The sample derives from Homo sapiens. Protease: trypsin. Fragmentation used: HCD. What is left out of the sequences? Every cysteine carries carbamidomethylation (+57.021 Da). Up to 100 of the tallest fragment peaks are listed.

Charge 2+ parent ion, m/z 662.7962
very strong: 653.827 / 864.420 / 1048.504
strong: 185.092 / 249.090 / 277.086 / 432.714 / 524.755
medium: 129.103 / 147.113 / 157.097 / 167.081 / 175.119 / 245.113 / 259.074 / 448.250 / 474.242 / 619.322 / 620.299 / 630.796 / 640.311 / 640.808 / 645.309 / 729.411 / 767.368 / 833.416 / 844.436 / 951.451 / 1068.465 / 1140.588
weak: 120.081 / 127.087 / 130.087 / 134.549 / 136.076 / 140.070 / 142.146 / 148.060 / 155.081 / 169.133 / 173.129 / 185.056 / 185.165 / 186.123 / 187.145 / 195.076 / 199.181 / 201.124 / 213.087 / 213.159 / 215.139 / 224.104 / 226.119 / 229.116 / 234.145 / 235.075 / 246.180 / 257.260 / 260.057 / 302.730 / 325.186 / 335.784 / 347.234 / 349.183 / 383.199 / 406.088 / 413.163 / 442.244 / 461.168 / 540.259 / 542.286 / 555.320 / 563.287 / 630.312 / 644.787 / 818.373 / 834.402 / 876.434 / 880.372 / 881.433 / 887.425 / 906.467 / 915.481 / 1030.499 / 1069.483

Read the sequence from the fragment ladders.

The neutral mass calculated from the precursor m/z 662.7962 and charge 2+ is 1323.578 Da.

y ladder, starting at 19.018 for water plus a proton, read from the C-terminus:
y1 175.119: +156.101 = R
y3 349.183: +174.064 = a gap consistent with S + S
y4 448.250: +99.067 = V
y6 620.299: +172.049 = a gap (could be D + G, in either order)
y7 767.368: +147.069 = F
y8 864.420: +97.052 = P
y9 951.451: +87.031 = S
y10 1048.504: +97.053 = P
Remaining mass between the last y ion and MH+: 276.08 = a gap (could be E + M(+15.99), in either order)

b ladder as read from the N-terminus, with a proton (1.007) as the base:
b2 277.086: +276.079 = a gap (could be E + M(+15.99), in either order)
b4 461.168: +184.082 = a gap (could be P + S, in either order)

So far the sequence reads <276.079>PSPF<172.049>V<174.064>R, with masses in place of the unread parts.

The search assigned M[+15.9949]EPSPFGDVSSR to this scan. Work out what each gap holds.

- M[+15.9949]E: calculated 276.078, observed 276.079
- GD: calculated 172.048, observed 172.049
- SS: calculated 174.064, observed 174.064
The whole peptide comes to 1323.577 Da, against 1323.578 measured.

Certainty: very strong, 99%
Assigned peaks:
120.081  immonium F
157.097  internal PS-CO
167.081  internal PS-H2O
175.119  y(1)
185.092  internal PS
213.087  b(2)-CH4SO
249.090  a(2)
259.074  b(2)-H2O
277.086  b(2)
349.183  y(3)
432.714  y(8)++
448.250  y(4)
461.168  b(4)
524.755  y(10)++
620.299  y(6)
630.796  parent-CH4SO++
767.368  y(7)
864.420  y(8)
951.451  y(9)
1030.499  y(10)-H2O
1048.504  y(10)